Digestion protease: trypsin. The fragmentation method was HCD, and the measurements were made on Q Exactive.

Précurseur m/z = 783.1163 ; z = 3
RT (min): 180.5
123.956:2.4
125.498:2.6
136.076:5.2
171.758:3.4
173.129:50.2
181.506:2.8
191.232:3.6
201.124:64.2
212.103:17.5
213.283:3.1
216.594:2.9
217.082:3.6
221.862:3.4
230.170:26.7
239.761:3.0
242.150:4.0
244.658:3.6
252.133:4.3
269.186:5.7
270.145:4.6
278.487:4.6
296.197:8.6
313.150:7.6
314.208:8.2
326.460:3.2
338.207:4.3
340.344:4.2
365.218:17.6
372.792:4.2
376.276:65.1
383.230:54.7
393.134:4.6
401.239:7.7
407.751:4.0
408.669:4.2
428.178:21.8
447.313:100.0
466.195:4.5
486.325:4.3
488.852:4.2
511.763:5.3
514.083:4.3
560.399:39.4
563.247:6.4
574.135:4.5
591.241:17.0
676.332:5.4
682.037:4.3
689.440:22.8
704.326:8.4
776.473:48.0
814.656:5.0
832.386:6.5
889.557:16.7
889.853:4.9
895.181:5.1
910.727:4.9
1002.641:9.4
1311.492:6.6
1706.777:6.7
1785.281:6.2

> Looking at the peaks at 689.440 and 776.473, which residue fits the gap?
That is a gap of 87.033, so it matches serine (S) (residue mass 87.032).

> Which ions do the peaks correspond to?
imm(Y)	136.08
a2	173.13
b2	201.12
int. PN	212.10
int. TD	217.08
whole tag	230.17
int. IQ	242.15
b3-H2O	296.20
int. PNT	313.15
b3	314.21
y1	376.28
b4-H2O	383.23
b4	401.24
int. PNTD	428.18
y2	447.31
y3	560.40
int. PNTDY	591.24
y4	689.44
int. PNTDYI	704.33
y5	776.47
y6	889.56
y7	1002.64

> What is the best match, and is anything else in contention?
SLLSIPNTDYIQLLSEIAK[TMT6plex] (99%)